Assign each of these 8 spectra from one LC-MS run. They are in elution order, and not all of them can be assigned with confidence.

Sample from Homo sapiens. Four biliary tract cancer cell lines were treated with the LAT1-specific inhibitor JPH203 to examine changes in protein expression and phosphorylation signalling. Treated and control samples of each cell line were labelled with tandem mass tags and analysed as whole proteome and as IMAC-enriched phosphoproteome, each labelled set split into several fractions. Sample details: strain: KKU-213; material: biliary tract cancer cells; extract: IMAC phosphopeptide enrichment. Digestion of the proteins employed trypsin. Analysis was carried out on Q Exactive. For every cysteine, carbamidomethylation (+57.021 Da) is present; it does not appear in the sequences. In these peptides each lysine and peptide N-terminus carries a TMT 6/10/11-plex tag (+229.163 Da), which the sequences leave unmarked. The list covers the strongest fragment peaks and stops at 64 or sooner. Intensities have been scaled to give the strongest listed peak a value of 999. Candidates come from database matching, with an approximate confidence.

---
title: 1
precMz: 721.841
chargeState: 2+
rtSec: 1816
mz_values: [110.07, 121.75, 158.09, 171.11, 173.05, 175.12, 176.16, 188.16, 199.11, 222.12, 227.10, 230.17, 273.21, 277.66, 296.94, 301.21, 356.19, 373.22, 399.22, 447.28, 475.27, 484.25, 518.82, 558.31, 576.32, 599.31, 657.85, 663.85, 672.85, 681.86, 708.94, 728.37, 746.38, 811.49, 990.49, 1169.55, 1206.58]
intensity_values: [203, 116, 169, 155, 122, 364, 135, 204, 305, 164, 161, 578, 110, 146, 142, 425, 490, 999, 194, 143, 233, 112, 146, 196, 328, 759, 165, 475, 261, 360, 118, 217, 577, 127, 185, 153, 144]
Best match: ASSTST[+79.9663]PEPTR
Est. probability: 85%
Close rivals: ASSTS[+79.9663]TPEPTR 10%
Too few site-determining ions to place the modification firmly.
Formula: C53[13C]4H97N15[15N]O25P; Order not fixed by the main ion series: S5-T6, P7-E8, P9-T10
Peak assignments (top candidate):
373.22 → y3
599.31 → y5
230.17 → whole tag
746.38 → b6-H3PO4
356.19 → y3-NH3
301.21 → b1
175.12 → y1
576.32 → b4
199.11 → int. PT
672.85 → p-H3PO4++
475.27 → b3
558.31 → b4-H2O
158.09 → y1-NH3
227.10 → int. PE
171.11 → int. PT-CO
447.28 → a3
484.25 → y4-H2O
273.21 → a1

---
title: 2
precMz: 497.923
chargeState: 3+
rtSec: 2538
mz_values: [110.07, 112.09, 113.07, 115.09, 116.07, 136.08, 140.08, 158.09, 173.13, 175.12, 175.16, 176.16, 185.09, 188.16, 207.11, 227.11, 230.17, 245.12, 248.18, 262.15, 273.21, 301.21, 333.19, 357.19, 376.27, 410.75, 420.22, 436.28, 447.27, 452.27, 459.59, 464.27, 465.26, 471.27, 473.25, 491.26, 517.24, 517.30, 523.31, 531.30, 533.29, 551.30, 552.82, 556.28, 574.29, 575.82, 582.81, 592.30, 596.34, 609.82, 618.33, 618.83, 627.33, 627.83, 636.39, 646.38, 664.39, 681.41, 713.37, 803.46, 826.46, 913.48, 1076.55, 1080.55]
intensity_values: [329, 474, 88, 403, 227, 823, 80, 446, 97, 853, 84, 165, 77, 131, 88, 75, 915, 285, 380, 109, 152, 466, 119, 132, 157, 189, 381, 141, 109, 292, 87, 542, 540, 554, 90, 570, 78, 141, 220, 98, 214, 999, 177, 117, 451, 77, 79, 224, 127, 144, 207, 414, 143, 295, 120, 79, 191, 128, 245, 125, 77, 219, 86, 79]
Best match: AYSIRT[+79.9663]ASASR
Est. probability: 99%
Formula: C57[13C]4H104N18[15N]O22P; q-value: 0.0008; Order not fixed by the main ion series: none
Peak assignments:
551.30 → b3
230.17 → whole tag
175.12 → y1
136.08 → Y immonium
491.26 → y5
464.27 → b2
465.26 → p-H3PO4+++
112.09 → R-NH3 immonium
301.21 → b1
574.29 → y6-H3PO4
158.09 → y1-NH3
420.22 → y4
452.27 → b6-H3PO4++
245.12 → y2-NH3
523.31 → a3
533.29 → b3-H2O
664.39 → b4
410.75 → b5++
273.21 → a1
436.28 → a2
803.46 → b5-NH3
636.39 → a4
333.19 → y3
262.15 → y2
531.30 → b8-H3PO4++
473.25 → y5-H2O
646.38 → b4-H2O

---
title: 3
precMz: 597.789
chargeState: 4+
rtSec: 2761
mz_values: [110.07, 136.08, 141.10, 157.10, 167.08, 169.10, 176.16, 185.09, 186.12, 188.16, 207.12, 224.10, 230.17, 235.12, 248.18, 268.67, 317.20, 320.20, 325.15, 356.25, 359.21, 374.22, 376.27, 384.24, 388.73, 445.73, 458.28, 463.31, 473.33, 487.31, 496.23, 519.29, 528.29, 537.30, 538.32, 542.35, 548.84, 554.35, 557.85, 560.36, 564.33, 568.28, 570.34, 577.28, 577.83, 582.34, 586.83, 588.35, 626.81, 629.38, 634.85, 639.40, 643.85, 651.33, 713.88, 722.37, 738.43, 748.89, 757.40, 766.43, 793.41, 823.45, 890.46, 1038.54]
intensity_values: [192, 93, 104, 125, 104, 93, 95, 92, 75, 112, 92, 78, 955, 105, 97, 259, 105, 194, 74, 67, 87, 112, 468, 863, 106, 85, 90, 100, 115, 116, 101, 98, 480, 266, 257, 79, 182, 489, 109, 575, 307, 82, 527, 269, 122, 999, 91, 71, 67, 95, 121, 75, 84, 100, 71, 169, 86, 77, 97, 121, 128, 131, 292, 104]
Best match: PGPTPSGTNVGSS[+79.9663]GRS[+79.9663]PSK
Est. probability: 45%
Close rivals: PGPTPSGTNVGS[+79.9663]SGRS[+79.9663]PSK 40%; PGPTPSGT[+79.9663]NVGSSGRS[+79.9663]PSK 10%
Too few site-determining ions to place the modification firmly.
Peak assignments (top candidate):
582.34 → b4
230.17 → whole tag
384.24 → b2
560.36 → y3
554.35 → a4
376.27 → y1
564.33 → b4-H2O
577.28 → y9-H3PO4++
823.45 → b7
766.43 → b6
1038.54 → b9
463.31 → y2
629.38 → y4-H3PO4
738.43 → a6
542.35 → y3-H2O
626.81 → y10-H3PO4++
356.25 → a2

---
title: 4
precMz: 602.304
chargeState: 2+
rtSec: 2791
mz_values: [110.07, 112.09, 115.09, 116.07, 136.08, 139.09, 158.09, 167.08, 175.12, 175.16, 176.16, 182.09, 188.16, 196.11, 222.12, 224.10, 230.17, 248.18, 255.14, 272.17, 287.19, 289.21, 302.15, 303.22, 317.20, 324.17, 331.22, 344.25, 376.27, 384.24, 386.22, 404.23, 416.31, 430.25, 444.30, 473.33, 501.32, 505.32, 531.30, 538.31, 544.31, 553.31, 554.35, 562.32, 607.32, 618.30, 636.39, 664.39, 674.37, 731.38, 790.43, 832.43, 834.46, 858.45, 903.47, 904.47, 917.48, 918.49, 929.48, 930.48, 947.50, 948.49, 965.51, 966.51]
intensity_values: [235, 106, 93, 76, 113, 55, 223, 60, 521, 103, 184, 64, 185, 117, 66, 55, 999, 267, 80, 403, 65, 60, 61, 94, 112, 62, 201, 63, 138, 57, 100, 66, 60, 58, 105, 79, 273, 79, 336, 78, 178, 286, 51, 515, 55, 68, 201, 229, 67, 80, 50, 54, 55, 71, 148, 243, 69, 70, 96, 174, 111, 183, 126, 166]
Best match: TIGYTS[+79.9663]PR
Est. probability: 95%
Formula: C47[13C]4H84N12[15N]O18P; Order not fixed by the main ion series: T5-S6
Peak assignments:
230.17 → whole tag
175.12 → y1
272.17 → y2
553.31 → p-H3PO4++
501.32 → b3
664.39 → b4
158.09 → y1-NH3
636.39 → a4
331.22 → b1
136.08 → Y immonium
112.09 → R-NH3 immonium
444.30 → b2
303.22 → a1
255.14 → y2-NH3
473.33 → a3
416.31 → a2
834.46 → b6-H3PO4

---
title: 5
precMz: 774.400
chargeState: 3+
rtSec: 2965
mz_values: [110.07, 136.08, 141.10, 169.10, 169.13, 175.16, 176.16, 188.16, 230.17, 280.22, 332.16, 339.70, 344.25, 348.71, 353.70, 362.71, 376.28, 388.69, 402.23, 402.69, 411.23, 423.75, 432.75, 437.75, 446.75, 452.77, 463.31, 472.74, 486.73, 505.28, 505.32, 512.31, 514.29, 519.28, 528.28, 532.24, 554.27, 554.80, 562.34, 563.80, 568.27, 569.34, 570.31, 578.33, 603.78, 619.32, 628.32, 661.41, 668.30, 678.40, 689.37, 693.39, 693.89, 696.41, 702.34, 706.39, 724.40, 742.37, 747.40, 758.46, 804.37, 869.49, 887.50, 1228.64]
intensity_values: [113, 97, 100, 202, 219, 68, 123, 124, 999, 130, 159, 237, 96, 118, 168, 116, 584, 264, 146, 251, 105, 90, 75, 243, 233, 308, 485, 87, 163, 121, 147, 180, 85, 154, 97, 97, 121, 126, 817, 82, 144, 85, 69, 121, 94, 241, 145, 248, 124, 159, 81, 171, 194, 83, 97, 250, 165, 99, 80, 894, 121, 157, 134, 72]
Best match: RGS[+79.9663]GHPAYAEVEPVGEK
Est. probability: 90%
Formula: C93[13C]8H160N25[15N]2O33P; Order not fixed by the main ion series: R1-H5, P6-A7
Peak assignments:
230.17 → whole tag
758.46 → y5
562.34 → y3
376.28 → y1
402.69 → b5++
706.39 → b5-H3PO4
661.41 → y4
437.75 → b7-H3PO4++
619.32 → b10-H3PO4++
169.10 → int. PA
512.31 → b3-H3PO4
353.70 → b5-H3PO4++
486.73 → b7++
332.16 → int. PAY
869.49 → y6-H2O
519.28 → b8-H3PO4++
505.32 → y2
402.23 → b6-H3PO4++
568.27 → b8++
887.50 → y6
554.80 → b9-H3PO4++
668.30 → b10++
804.37 → b5
110.07 → H immonium
141.10 → int. PA-CO
136.08 → Y immonium
532.24 → int. PAYAE
603.78 → b9++
569.34 → b4-H3PO4

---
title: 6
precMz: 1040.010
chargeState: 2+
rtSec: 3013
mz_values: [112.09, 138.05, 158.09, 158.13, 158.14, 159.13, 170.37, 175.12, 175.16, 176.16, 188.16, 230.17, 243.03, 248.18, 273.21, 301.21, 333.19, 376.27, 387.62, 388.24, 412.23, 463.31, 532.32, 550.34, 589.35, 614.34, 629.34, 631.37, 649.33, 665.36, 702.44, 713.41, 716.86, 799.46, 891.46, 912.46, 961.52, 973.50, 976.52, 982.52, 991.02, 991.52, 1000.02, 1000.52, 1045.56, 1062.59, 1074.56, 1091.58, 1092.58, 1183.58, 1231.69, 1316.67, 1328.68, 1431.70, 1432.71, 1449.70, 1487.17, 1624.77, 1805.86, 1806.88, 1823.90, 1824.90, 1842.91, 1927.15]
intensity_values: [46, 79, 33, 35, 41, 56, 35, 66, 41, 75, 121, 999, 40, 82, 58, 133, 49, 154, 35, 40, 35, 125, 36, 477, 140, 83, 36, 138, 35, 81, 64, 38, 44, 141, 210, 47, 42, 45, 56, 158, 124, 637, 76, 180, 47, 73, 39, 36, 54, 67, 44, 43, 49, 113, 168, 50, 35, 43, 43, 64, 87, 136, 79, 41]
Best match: ASSRVS[+79.9663]GSFPEDSSK
Est. probability: 50%
Close rivals: ASSRVSGS[+79.9663]FPEDSSK 45%
Too few site-determining ions to place the modification firmly.
Peak assignments (top candidate):
230.17 → whole tag
550.34 → y3
891.46 → y6
1432.71 → b12-H3PO4 isotope
376.27 → y1
799.46 → b6-H3PO4
631.37 → b4
301.21 → b1
463.31 → y2
991.02 → p-H3PO4++
1431.70 → b12-H3PO4
614.34 → b4-NH3
665.36 → y4
273.21 → a1
112.09 → R-NH3 immonium
1316.67 → b11-H3PO4
388.24 → b2
713.41 → b5-NH3
532.32 → y3-H2O

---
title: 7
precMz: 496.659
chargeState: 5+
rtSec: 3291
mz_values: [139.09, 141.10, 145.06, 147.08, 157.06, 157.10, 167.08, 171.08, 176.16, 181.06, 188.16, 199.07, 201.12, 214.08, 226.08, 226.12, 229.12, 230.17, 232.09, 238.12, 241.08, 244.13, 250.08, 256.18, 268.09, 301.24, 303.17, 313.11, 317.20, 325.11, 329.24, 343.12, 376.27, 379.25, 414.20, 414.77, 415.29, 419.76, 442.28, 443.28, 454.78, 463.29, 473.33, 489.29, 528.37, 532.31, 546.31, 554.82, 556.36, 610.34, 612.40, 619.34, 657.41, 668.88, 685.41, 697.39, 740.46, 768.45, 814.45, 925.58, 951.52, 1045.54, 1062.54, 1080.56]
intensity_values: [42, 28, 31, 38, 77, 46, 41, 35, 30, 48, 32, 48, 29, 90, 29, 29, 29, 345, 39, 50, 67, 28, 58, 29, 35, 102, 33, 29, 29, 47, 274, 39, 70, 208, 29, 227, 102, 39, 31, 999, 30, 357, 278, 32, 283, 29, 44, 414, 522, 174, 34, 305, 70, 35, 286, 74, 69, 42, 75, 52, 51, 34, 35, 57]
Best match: VNLEESSGVENS[+79.9663]PAGARPK
Est. probability: 99%
Formula: C96[13C]8H174N27[15N]2O38P; Order not fixed by the main ion series: S6-G8, V9-S12, G15-R17
Peak assignments:
443.28 → b2
556.36 → b3
554.82 → y9-H3PO4++
463.29 → y7++
230.17 → whole tag
619.34 → y10-H3PO4++
685.41 → b4
528.37 → a3
473.33 → y2
329.24 → b1
414.77 → y6++
379.25 → y5++
301.24 → a1
415.29 → a2
214.08 → int. SSG-H2O
814.45 → b5
697.39 → y12-H3PO4++
376.27 → y1
657.41 → a4
740.46 → y5-NH3
925.58 → y7
157.10 → int. GV
232.09 → int. SSG
668.88 → y11-H3PO4++
1045.54 → b8
612.40 → y3-NH3
145.06 → int. SG
454.78 → y7-NH3++
229.12 → int. VE
201.12 → int. VE-CO
226.12 → int. PAG
244.13 → int. SGV

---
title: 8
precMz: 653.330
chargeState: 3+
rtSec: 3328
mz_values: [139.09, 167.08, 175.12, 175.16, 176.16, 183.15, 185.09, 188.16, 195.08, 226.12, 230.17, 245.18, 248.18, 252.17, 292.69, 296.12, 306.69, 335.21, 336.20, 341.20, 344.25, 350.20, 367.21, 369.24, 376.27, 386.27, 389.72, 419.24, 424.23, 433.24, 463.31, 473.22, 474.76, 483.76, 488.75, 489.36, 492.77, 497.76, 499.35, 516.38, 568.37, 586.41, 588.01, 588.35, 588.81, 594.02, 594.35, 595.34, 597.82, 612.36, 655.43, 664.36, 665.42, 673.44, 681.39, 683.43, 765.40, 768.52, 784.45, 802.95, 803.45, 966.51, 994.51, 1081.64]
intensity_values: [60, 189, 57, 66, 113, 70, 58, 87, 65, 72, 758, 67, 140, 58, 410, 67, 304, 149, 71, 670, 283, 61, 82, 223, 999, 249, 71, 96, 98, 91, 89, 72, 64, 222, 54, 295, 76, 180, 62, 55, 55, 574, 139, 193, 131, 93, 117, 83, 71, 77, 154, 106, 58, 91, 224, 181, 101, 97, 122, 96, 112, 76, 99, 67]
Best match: RPES[+79.9663]PSEIS[+79.9663]PIK
Est. probability: 99%
Formula: C74[13C]8H140N18[15N]2O30P2; Order not fixed by the main ion series: P2-E3, S4-S9
Peak assignments:
376.27 → y1
230.17 → whole tag
341.20 → b4-H3PO4++
586.41 → y3
306.69 → b3++
489.36 → y2
386.27 → b1
681.39 → b4-H3PO4
167.08 → int. PS-H2O
497.76 → b7-H3PO4++
655.43 → y4-H3PO4
594.35 → b3-H2O
994.51 → b7-H3PO4
768.52 → y5-H3PO4
433.24 → b6-H3PO4++
595.34 → b3-NH3
612.36 → b3
473.22 → b6-H2O++
389.72 → b5-H3PO4++
1081.64 → y8-H3PO4
245.18 → y2++
185.09 → int. PS